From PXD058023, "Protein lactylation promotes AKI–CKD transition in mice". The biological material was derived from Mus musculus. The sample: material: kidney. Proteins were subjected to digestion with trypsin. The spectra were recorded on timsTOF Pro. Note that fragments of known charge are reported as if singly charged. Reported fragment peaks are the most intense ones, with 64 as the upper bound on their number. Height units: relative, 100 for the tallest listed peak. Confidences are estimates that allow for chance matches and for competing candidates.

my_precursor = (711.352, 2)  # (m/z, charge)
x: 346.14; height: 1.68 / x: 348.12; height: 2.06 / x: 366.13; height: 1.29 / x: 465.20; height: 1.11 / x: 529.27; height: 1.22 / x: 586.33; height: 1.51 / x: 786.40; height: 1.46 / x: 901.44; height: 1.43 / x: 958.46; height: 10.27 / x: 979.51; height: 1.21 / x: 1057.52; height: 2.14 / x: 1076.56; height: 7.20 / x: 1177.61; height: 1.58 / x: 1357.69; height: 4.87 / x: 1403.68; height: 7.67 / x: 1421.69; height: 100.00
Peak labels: b3 at 346.14 | y8 at 979.51 | y9 at 1076.56 | y10 at 1177.61 | p at 1421.69
ID: M[Oxidation]PTPPSYK[hydroxyisobutyryl]VGDK
Confidence: 30%
Alternative assignments: M[Oxidation]PTPPSYKVGDK[hydroxyisobutyryl], 5%
Too few site-determining ions to place the modification firmly.